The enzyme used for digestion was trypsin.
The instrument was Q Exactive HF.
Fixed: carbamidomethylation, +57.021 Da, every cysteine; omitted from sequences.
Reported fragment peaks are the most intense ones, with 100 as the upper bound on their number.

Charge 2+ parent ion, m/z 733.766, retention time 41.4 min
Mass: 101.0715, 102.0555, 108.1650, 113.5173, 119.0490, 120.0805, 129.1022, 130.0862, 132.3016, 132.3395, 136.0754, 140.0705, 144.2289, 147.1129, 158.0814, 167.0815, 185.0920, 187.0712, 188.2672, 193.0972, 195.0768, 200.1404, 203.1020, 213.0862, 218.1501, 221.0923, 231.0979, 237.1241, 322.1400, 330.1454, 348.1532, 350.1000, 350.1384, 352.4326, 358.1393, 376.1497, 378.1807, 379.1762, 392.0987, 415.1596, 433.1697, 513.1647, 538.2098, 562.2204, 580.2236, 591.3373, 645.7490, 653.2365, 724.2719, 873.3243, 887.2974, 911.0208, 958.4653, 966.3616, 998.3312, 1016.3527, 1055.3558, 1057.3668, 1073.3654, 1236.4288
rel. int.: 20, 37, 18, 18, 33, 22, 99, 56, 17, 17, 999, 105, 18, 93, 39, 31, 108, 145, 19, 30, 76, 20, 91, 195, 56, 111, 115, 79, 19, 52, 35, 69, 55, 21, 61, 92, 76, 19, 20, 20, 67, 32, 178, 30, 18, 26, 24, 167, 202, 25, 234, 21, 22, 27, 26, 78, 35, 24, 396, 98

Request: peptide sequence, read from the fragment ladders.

Precursor m/z 733.766, charge 2+, neutral mass 1465.517 Da.

Here is the y series, read from the C-terminus and starting from water plus a proton (19.018):
y1 147.1129: +128.0951 = K
y2 218.1501: +71.0372 = A
y3 378.1807: +160.0306 = C(+57.02)
y4 538.2098: +160.0291 = C(+57.02)
y5 653.2365: +115.0267 = D
y6 724.2719: +71.0354 = A
y7 887.2974: +163.0255 = M(+31.99)
y8 1016.3527: +129.0553 = E
y9 1073.3654: +57.0127 = G
y10 1236.4288: +163.0634 = Y
From the last y ion to the whole peptide (MH+): 230.10 = tentatively E + T, or M + V, order unknown

The b series goes from the N-terminus, and its starting value is a proton (1.007):
b2 231.0979: +230.0906 = tentatively E + T, or M + V, order unknown
b(n) 580.2236: +349.1257 = tentatively W + Y, order unknown

Result: [230.0906 Da]YGEM(diox)ADCCAK, incomplete where a mass is shown.

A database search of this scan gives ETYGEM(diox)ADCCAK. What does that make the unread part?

230.0906 Da is ET, whose residues add up to 230.090.
The whole peptide comes to 1465.516 Da, against 1465.517 measured.

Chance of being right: 0.90
What each peak is:
mz,ion
147.11,y1+
218.15,y2+
378.18,y3+
538.21,y4+
653.24,y5+
724.27,y6+
887.30,y7+
1016.35,y8+
1073.37,y9+
1236.43,y10+
231.10,b2+
580.22,b5+
129.10,y1-H2O+
130.09,y1-NH3+
200.14,y2-H2O+
998.33,y8-H2O+
1055.36,y9-H2O+
213.09,b2-H2O+
376.15,b3-H2O+
433.17,b4-H2O+
562.22,b5-H2O+
102.06,a1+
203.10,a2+
187.07,internal GE
193.10,internal YG-CO
221.09,internal YG
322.14,internal TYG
350.10,internal GEM(diox)
513.16,internal YGEM(diox)
136.08,Imm-Y